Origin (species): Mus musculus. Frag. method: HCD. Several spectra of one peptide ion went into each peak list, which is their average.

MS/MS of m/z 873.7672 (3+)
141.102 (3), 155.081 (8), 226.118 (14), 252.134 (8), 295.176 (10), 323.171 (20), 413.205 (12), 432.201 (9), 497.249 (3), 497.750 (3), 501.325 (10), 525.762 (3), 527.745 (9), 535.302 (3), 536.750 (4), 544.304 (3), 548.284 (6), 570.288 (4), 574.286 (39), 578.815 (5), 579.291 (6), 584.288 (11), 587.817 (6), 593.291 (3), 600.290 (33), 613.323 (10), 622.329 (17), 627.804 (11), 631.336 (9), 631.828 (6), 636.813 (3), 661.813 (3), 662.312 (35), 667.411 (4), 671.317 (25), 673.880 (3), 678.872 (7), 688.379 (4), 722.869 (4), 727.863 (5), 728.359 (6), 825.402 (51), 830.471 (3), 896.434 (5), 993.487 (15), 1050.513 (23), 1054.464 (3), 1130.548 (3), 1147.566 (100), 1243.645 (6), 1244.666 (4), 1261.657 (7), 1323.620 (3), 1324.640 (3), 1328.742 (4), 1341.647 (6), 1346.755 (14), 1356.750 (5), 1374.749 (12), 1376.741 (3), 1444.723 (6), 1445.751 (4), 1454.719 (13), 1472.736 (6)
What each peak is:
155.081 PG internal
226.118 PQ internal
252.134 PGP internal
323.171 PQP internal
413.205 y7 2+
432.201 y3
497.249 y9 2+
497.750 y9 2+ M+1
501.325 b3
525.762 y10 2+
527.745 b8-H2O 2+
536.750 b8 2+
544.304 b9-H3PO4 2+
548.284 PGPAPQ internal
574.286 y11 2+
584.288 b9-H2O 2+
587.817 b10-H3PO4 2+
593.291 b9 2+
600.290 y5
627.804 b10-H2O 2+
631.336 b11-H3PO4 2+
631.828 b11-H3PO4 2+ M+1
636.813 b10 2+
671.317 b11-H2O 2+
727.863 b12-H2O 2+
728.359 b12-H2O 2+ M+1
825.402 y7
896.434 y8
993.487 y9
1050.513 y10
1130.548 y11-NH3
1147.566 y11
1261.657 b11-H3PO4
1374.749 b12-H3PO4
1444.723 a12
1445.751 a12 M+1
1454.719 b12-H2O
1472.736 b12
Suggested sequence: (itraq4)-LSRPS(ph)YGSISSLPGPAPQPAPC(cam)R - 55% / (itraq4)-LSRPSYGS(ph)ISSLPGPAPQPAPC(cam)R - 40%
Positional isomers that this scan does not fully resolve.
Protein's organism: Mus musculus